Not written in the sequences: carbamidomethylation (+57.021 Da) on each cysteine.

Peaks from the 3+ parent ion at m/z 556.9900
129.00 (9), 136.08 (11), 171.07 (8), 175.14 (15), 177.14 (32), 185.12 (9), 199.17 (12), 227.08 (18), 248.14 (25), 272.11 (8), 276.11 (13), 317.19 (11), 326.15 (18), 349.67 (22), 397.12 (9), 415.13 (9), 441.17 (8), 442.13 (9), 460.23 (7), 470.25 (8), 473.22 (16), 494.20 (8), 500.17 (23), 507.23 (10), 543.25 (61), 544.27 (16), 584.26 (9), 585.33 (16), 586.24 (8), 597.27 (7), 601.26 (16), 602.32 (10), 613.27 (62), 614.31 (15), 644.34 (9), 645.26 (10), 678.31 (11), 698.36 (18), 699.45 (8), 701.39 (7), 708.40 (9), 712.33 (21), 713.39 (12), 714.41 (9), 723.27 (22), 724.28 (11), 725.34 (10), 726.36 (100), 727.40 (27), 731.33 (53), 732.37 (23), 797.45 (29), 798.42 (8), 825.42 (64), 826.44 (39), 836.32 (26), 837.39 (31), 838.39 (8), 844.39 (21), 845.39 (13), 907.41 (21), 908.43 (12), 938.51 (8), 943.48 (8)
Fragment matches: y1-H2O 129.00, y5²⁺ 272.11, y3 317.19, b8²⁺ 470.25, b4 500.17, y5 543.25, y5 M+1 544.27, y11²⁺ 585.33, b5 613.27, b5 M+1 614.31, y6 644.34, a6 698.36, b6-H2O 708.40, b6 or b13²⁺ 726.36, y7 731.33, y7 M+1 732.37, b7 825.42, b7 M+1 826.44, y8 844.39, y8 M+1 845.39, b8 938.51, y9 943.48
Peptide call: IDRDIIVLSTPEVAK [almost certain, 99%]
Calculated monoisotopic mass: 1667.9458 Da
Precursor mass error: +1.4 ppm
Cleavages seen: 8 of 14
From protein: SSS sodium solute transporter superfamily (Tery_3406, Q10Z17)
Measured neutral mass: 1667.948 Da
Residues whose order the peaks leave open: I1-D4, P11-E12, V13-K15

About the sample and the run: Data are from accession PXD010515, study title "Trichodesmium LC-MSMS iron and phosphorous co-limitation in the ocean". Sample: Trichodesmium erythraeum IMS101. The sample: strain: IMS101. Protease used: trypsin. The instrument used was Orbitrap Fusion. Fragment masses are of low resolution, good to about 0.5 m/z.